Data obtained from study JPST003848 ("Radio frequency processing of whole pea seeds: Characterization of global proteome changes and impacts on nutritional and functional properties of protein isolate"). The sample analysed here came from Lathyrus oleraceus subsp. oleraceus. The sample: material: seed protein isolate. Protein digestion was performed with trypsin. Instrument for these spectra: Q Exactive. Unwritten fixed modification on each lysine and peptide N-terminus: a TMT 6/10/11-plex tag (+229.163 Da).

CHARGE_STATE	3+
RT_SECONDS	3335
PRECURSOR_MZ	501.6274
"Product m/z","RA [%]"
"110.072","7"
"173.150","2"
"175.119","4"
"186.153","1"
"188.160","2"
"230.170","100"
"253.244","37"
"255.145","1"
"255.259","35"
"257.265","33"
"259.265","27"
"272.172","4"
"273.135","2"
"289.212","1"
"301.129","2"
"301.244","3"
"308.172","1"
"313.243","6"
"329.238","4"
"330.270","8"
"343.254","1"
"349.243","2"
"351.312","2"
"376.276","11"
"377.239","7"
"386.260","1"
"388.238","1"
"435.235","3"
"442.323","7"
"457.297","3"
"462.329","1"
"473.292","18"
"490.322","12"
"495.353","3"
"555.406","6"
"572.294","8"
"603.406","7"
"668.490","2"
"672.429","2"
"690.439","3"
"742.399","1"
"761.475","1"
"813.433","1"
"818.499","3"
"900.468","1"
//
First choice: FLISAGIHYPR
Confidence: 99%
Next best: none in contention
Modifications: only the fixed ones | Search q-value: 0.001 | From protein: Beta-galactosidase (KIW84_071897, A0A9D4VLY0) | Residues: 50-60 | Taxon: Pisum sativum | Observed mass: 1501.860 Da | Order not fixed by the main ion series: none
Peak labels: 110.072 = H immonium, 175.119 = y1+, 230.170 = intact tag, 255.145 = y2-NH3+, 272.172 = y2+, 349.243 = a1+, 377.239 = b1+, 435.235 = y3+, 462.329 = a2+, 490.322 = b2+, 572.294 = y4+, 603.406 = b3+, 672.429 = b4-H2O+, 690.439 = b4+, 742.399 = y6+, 761.475 = b5+, 813.433 = y7+, 818.499 = b6+, 900.468 = y8+